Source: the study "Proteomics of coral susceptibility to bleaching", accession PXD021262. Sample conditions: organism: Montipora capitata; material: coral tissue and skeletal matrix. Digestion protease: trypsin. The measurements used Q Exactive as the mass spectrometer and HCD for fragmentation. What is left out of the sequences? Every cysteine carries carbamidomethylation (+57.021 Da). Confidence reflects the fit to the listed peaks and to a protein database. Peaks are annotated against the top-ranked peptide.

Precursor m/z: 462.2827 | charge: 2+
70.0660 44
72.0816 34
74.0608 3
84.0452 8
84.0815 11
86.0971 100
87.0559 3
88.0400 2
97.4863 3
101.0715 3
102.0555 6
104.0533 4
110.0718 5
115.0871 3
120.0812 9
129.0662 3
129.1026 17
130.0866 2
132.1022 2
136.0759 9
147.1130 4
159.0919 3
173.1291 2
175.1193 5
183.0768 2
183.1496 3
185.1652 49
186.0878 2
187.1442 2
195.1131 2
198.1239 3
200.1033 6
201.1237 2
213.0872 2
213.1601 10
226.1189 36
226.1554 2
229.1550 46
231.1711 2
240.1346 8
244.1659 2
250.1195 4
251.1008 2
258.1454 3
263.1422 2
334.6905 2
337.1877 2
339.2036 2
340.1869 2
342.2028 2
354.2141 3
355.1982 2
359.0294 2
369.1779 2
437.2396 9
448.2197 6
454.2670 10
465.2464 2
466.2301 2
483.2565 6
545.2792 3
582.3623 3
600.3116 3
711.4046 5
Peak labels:
m/z 132.1022: y1
m/z 229.1550: y2
m/z 454.2670: y4
m/z 582.3623: y5
m/z 711.4046: y6
m/z 213.1601: b2
m/z 342.2028: b3
m/z 340.1869: y3-NH3
m/z 437.2396: y4-NH3
m/z 339.2036: b6-H2O^2
m/z 185.1652: a2
m/z 198.1239: int(PQ-CO)
m/z 226.1189: int(PQ)
m/z 226.1554: int(KP)
m/z 240.1346: int(EK-H2O)
m/z 258.1454: int(EK)
m/z 337.1877: int(EKP-H2O)
m/z 354.2141: int(KPQ)
m/z 355.1982: int(EKP)
m/z 483.2565: int(EKPQ)
m/z 70.0660: imm(P)
m/z 72.0816: imm(V)
m/z 84.0452: imm(E-H2O)
m/z 84.0815: imm(K-NH3)
m/z 86.0971: imm(L/I)
m/z 101.0715: imm(Q)
m/z 102.0555: imm(E)
Possible identities: {"LVEKPQPI": "95%"}
PTMs: none | Formula: C43H74N10O12 | Calculated mass: 922.5488 Da | Error: +2.2 ppm | Explained intensity: 76% | Bond coverage: 5 of 7 | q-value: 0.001 | Order not shown by the fragments: L1-V2, P5-Q6